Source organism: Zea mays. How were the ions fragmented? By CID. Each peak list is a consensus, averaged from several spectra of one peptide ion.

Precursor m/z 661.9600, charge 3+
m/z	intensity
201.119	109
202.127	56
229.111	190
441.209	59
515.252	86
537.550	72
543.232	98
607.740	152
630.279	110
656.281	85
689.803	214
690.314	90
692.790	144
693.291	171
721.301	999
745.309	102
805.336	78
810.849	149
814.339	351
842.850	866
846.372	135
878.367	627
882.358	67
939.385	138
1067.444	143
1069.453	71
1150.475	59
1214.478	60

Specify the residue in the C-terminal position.
Arginine, written R.

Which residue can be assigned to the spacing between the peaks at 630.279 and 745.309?
Taking the difference yields 115.030, in agreement with aspartate (D), residue mass 115.027.

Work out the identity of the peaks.
630.279 -> y4, 745.309 -> y5, 882.358 -> y6, 939.385 -> y7, 1067.444 -> y9, 1214.478 -> y10, 607.740 -> y10(2+), 692.790 -> y12(2+), 721.301 -> y13(2+), 814.339 -> y14(2+), 842.850 -> y15(2+), 878.367 -> y16(2+), 229.111 -> b2, 1150.475 -> y10-CH4SO, 805.336 -> y14-H2O(2+), 810.849 -> y15-CH4SO(2+), 846.372 -> y16-CH4SO(2+), 201.119 -> a2, 656.281 -> precursor-NH3(3+), 693.291 -> y12(2+) 13C

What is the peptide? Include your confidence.
DLAGWGGLM(+15.99)GAGHDYYER - near certain, 99%

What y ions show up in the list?
y4, y5, y6, y7, y9, y10, y12, y13, y14, y15 and y16.

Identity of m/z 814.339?
What appears at m/z 814.339 is y14(2+), namely the last 14 residues (WGGLMGAGHDYYER), charge 2+.

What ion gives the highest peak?
The signal at m/z 721.301 corresponds to y13(2+), namely the last 13 residues (GGLMGAGHDYYER), charge 2+.